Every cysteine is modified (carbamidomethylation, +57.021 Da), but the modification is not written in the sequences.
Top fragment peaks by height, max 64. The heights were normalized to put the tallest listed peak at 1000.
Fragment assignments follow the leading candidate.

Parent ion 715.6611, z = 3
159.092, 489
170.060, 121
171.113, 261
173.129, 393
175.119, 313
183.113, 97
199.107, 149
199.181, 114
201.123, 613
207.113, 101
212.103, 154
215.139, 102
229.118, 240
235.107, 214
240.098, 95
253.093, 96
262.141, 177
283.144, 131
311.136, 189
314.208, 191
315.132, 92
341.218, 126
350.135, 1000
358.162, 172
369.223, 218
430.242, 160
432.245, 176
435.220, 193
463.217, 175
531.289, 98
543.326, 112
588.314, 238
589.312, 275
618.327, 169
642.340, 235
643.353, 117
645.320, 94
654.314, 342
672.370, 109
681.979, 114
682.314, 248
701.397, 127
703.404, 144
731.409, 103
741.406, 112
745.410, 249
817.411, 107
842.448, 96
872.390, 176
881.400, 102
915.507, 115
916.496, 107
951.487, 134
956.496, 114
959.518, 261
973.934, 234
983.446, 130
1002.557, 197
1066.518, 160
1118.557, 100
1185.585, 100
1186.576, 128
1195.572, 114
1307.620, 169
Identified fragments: 262.141 = y2 +DK, 432.245 = y4 +GL, 618.327 = y5 +W, 731.409 = y6 +L, 951.487 = y8 +GY, 1066.518 = y9 +D, 1195.572 = y10 +E, 973.934 = y16++, 681.979 = y17+++ +P, 199.107 = b2 +TP, 872.390 = y15-NH3++, 171.113 = a2, 159.092 = imm(W), 682.314 = y17+++ 13C
Top candidate: TPWQEGNHEDGYLWGLDK [high, 90%]
Monoisotopic mass: 2143.9599 Da | Error: +0.7 ppm | Explained intensity: 23% | Bond coverage: 9 of 17 | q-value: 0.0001 | Organism: Nematostella vectensis | Precursor neutral mass: 2143.961 Da | Order not shown by the fragments: W3-H8, G11-Y12, G15-L16, D17-K18

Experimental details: Taxon: Nematostella vectensis. Proteins were proteolysed with trypsin. Instrument = Q Exactive; fragmentation = HCD.